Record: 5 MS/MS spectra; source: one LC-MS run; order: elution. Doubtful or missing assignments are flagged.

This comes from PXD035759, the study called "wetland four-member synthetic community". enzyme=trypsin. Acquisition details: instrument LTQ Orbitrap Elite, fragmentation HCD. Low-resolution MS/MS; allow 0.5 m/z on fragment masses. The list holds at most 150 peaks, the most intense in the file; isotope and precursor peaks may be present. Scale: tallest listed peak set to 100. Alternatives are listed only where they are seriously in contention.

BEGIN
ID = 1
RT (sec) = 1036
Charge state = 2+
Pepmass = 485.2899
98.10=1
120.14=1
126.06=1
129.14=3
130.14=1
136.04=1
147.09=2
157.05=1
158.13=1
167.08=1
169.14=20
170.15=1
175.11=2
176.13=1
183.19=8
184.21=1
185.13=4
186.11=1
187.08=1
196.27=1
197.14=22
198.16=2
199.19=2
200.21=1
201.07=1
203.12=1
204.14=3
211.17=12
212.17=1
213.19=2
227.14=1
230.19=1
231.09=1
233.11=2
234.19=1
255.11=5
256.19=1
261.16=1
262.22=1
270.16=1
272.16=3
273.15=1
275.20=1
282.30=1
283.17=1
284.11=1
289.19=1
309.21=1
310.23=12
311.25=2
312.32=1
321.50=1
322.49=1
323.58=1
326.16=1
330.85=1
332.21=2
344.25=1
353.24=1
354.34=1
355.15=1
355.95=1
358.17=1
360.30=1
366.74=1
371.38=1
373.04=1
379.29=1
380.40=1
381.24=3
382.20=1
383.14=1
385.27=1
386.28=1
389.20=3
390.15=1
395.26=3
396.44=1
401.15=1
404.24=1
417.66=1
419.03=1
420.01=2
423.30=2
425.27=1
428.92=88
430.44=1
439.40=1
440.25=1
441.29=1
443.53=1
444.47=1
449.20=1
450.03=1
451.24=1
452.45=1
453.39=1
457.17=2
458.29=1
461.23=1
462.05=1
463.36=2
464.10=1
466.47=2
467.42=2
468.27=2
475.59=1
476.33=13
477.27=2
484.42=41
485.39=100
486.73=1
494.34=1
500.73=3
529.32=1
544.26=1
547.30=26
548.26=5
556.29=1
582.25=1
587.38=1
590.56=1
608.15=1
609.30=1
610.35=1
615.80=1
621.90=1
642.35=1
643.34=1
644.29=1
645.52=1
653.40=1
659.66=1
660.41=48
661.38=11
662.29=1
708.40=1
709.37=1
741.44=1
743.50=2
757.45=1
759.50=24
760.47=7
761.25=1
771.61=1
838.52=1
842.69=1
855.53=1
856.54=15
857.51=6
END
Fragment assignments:
y1 +K 147.09
y2 +G 204.14
y5 +GGA 389.20
y7 +AS 547.30
y8 +I 660.41
y9 +V 759.50
y10 +P 856.54
y10(2+) 428.92
b2 +IP 211.17
b3 +V 310.23
b4 +I 423.30
y1-18 129.14
a2 183.19
a4 395.26
y5 M+1 390.15
y7 M+1 548.26
y8 M+1 661.38
y9 M+1 760.47
y10 M+1 857.51
Potential peptides:
* IPVIASGGAGK (0.99)
Formula: C43H76N12O13
Monoisotopic mass: 968.5655 Da
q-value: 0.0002
Measured neutral mass: 968.565 Da

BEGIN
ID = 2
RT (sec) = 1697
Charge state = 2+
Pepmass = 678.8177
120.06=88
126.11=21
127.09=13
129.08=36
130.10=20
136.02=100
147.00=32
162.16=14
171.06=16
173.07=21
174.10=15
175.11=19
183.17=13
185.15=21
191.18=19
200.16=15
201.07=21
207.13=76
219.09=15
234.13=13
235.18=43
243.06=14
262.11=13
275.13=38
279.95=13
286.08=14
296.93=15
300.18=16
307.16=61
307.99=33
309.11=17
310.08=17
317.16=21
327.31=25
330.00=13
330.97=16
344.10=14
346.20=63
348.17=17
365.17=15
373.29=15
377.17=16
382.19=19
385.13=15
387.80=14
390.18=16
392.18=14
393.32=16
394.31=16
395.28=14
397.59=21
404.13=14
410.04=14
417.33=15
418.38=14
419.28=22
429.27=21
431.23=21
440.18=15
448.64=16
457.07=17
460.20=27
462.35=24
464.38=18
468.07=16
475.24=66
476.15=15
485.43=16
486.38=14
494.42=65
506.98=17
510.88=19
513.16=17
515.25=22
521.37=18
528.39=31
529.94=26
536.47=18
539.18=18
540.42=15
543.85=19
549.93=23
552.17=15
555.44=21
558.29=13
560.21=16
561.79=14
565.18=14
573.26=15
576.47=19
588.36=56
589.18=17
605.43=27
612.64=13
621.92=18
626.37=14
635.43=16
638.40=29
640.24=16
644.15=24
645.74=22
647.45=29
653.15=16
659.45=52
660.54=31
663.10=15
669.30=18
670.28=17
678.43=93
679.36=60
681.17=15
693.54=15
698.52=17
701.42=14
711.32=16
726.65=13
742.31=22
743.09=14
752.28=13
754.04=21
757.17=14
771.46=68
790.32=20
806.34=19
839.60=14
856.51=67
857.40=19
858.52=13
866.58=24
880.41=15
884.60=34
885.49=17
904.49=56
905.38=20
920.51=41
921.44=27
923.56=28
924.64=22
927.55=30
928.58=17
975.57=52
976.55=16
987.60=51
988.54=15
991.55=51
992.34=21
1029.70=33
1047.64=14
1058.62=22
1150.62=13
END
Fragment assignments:
y1 +K 147.00
y3 +GA 275.13
y4 +A 346.20
y5 +E 475.24
y6 +I 588.36
y7 +A 659.45
y9 +NM 904.49
y10 +A 975.57
b2 +FS 235.18
b3 +M(+15.99) 382.19
y1-18 129.08
y2-18 200.16
b7-17 752.28
a2 207.13
y5 M+1 476.15
y6 M+1 589.18
y9 M+1 905.38
y10 M+1 976.55
Potential peptides:
* FSM(+15.99)ANMAIEAGAK (0.50)
* FSMANM(+15.99)AIEAGAK (0.50)
Measured neutral mass: 1355.621 Da

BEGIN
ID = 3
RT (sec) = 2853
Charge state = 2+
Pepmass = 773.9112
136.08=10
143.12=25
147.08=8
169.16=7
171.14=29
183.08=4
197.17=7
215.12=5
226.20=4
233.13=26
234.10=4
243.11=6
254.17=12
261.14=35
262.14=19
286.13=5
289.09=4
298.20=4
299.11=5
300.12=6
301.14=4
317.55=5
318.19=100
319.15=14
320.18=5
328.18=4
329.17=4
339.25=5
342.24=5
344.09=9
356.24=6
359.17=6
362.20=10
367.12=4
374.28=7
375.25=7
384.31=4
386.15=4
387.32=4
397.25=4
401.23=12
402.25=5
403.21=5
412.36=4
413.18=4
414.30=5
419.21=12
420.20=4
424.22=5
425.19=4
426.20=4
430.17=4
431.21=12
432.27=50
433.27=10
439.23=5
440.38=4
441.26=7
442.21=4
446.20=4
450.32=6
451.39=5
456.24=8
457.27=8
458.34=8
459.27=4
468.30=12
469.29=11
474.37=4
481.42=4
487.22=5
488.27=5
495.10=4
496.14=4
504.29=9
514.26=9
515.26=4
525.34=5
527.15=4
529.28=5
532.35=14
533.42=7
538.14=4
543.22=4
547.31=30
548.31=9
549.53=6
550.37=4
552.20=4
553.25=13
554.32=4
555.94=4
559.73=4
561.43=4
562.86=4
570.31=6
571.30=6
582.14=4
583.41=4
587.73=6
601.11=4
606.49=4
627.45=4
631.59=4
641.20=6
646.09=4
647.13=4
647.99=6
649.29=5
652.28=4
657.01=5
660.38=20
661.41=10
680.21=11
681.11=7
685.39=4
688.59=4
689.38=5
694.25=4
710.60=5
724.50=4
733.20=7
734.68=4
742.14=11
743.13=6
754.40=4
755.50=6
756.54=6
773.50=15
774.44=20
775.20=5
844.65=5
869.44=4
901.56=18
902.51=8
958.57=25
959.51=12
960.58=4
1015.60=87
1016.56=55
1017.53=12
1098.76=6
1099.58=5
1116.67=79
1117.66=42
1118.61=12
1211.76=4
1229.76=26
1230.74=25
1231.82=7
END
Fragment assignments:
y1 +K 147.08
y2 +D 262.14
y3 +L 375.25
y4 +G 432.27
y5 +D 547.31
y6 +L 660.38
y9 +GAL 901.56
y10 +G 958.57
y11 +G 1015.60
y12 +T 1116.67
y13 +L 1229.76
b2 +GI 171.14
b3 +M(+15.99) 318.19
b4 +L 431.21
b5 +T 532.35
y5-18 529.28
y7-18 755.50
b3-18 300.12
b4-18 413.18
b5-18 514.26
b6-18 571.30
b8-18 685.39
a2 143.12
a5 504.29
a6 561.43
y4 M+1 433.27
b5-18 M+1 515.26
b5 M+1 533.42
y5 M+1 548.31
y6 M+1 661.41
y9 M+1 902.51
y10 M+1 959.51
y11 M+1 1016.56
y12 M+1 1117.66
y13 M+1 1230.74
Potential peptides:
* GIM(+15.99)LTGGGALLDGLDK (0.99)
Formula: C66H115N17O23S
Monoisotopic mass: 1545.8072 Da
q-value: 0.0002
Measured neutral mass: 1545.808 Da

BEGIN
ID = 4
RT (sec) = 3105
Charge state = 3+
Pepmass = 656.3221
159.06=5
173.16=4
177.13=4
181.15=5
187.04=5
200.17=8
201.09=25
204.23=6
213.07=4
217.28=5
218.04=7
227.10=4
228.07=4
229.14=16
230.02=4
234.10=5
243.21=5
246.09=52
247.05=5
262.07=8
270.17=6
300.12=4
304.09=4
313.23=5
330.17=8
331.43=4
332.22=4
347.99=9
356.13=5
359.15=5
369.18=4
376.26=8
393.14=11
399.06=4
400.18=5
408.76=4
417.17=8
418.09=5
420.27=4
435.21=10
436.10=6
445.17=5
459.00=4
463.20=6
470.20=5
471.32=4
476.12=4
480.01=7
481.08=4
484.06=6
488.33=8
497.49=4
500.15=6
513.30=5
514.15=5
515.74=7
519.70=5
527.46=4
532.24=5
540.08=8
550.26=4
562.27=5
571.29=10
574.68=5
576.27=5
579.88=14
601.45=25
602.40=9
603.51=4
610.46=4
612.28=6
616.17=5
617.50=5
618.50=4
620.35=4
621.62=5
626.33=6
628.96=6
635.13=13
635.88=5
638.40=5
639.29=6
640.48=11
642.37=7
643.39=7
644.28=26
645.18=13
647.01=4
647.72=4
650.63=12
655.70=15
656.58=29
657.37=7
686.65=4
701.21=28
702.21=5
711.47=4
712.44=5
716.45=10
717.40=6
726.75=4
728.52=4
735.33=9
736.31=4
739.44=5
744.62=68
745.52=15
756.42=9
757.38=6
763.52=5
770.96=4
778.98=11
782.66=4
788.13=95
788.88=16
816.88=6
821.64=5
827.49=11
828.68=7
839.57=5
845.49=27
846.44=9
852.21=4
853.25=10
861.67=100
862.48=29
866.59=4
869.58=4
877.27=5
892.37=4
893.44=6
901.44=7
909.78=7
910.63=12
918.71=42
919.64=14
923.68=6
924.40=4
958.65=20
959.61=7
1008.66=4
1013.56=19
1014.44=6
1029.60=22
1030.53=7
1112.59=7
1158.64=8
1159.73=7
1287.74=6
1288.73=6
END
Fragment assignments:
y2 +GK 204.23
y3 +Q 332.22
y4 +R 488.33
y5 +I 601.45
y6 +D 716.45
y7 +E 845.49
y8 +I 958.65
y9 +A 1029.60
y10 +E 1158.64
y10(2+) 579.88
y11 +E 1287.74
y11(2+) 644.28
y12(2+) +I 701.21
y13(2+) +S 744.62
y14(2+) +S 788.13
y15(2+) +F 861.67
y16(2+) +N 918.71
b2 +MN 246.09
b3 +F 393.14
y7-18 827.49
y14-18(2+) 778.98
b2-17 229.14
b3-17 376.26
b5-17 550.26
y10-17(2+) or y10-18(2+) 571.29
precursor-18(3+) 650.63
y5 M+1 602.40
y6 M+1 717.40
y7-18 M+1 828.68
y7 M+1 846.44
y8 M+1 959.61
y9 M+1 1030.53
y10 M+1 1159.73
Potential peptides:
* MNFSSIEEAIEDIRQGK (0.99)
Formula: C83H135N23O30S
Monoisotopic mass: 1965.9466 Da
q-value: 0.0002
Measured neutral mass: 1965.944 Da

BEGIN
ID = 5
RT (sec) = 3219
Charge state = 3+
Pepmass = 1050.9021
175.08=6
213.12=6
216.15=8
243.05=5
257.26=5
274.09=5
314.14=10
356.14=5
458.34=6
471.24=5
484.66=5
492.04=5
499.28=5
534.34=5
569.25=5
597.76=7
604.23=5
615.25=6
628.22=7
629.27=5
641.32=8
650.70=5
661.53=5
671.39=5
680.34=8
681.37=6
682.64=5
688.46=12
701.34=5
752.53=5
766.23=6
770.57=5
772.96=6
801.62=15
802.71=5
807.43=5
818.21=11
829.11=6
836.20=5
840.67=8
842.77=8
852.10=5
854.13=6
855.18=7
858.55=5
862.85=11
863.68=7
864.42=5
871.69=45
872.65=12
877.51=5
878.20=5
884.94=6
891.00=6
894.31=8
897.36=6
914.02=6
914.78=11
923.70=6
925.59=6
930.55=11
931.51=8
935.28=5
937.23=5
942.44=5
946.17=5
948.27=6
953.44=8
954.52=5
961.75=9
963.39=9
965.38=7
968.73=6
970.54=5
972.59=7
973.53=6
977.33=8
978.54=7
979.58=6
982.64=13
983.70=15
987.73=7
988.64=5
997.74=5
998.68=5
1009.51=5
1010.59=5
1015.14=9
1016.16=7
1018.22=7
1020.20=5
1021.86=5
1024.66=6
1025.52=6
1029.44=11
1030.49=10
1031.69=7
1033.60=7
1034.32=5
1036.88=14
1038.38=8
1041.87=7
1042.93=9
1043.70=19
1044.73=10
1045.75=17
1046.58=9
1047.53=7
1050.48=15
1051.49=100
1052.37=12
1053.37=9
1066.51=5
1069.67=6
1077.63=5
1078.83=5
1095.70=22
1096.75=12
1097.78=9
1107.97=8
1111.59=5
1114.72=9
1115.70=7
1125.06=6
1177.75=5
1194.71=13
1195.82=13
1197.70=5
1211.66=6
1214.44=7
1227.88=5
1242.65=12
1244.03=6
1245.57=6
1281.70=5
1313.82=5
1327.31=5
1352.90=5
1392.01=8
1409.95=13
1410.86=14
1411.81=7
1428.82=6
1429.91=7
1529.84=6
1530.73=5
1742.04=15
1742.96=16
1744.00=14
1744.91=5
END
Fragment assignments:
y1 +R 175.08
y2 +V 274.09
y4 +AL 458.34
y6 +TE 688.46
y7 +I 801.62
y8 +E 930.55
y9 +L 1043.70
y10 +A 1114.72
y11 +Q 1242.65
y13 +GE 1428.82
y14 +T 1529.84
y16 +PD 1742.04
y16(2+) 871.69
b9 982.64
b9(2+) 492.04
b10 +I 1095.70
b11 +V 1194.71
b12 +S 1281.70
b13 +Q 1409.95
y13-18 1410.86
y7 M+1 802.71
y8 M+1 931.51
y9 M+1 1044.73
b10 M+1 1096.75
y10 M+1 1115.70
y13 M+1 1429.91
y14 M+1 1530.73
y16 M+1 1742.96
Potential peptides:
* KLGVDIENLIVSQPDTGEQALEITEALVR (0.99)
Formula: C137H232N36O48
Monoisotopic mass: 3149.6820 Da
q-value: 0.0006
Measured neutral mass: 3149.684 Da